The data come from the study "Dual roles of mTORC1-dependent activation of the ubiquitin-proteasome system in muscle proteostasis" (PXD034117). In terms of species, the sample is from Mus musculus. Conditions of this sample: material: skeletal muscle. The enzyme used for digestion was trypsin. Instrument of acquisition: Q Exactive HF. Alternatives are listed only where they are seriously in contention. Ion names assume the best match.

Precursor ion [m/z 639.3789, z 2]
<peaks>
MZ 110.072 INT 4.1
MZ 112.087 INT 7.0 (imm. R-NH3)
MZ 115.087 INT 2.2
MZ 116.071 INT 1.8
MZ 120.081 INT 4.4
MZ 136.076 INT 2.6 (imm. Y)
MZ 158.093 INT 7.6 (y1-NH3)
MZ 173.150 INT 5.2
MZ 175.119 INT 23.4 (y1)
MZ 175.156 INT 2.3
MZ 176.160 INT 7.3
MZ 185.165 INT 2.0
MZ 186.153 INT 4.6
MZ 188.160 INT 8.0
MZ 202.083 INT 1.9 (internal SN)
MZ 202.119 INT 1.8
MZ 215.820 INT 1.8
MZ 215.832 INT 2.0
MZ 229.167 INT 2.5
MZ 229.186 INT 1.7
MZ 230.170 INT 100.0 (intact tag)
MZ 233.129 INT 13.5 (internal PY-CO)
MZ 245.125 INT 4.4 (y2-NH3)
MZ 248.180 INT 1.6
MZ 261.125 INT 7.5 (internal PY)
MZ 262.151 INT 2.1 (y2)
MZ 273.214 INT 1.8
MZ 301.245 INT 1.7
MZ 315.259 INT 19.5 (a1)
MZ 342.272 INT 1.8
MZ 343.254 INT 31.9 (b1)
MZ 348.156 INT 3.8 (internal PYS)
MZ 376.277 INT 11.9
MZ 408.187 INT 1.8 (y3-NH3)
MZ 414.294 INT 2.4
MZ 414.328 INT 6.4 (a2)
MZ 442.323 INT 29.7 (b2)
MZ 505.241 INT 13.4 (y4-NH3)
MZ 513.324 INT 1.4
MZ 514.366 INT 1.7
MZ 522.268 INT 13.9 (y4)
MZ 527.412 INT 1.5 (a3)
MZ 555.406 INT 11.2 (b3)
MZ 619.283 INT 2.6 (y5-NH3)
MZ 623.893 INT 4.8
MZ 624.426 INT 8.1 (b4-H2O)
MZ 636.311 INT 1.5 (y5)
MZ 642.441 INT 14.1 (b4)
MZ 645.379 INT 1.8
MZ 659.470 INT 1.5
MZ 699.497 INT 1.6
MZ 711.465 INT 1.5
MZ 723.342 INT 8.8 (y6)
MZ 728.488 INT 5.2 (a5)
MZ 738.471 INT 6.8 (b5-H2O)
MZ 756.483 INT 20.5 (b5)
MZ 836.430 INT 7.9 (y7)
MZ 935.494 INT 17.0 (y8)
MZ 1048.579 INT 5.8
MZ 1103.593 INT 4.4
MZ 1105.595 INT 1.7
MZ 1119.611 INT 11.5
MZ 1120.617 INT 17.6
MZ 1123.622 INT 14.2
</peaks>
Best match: [TMT6plex]-LVISNPYSR [confident]
Monoisotopic mass: 1276.7342 Da; Bonds covered: 7 of 8; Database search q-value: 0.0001; Source protein: DDB1- and CUL4-associated factor 6 (Dcaf6, Q9DC22); Measured neutral mass: 1276.743 Da; Order not shown by the fragments: P6-Y7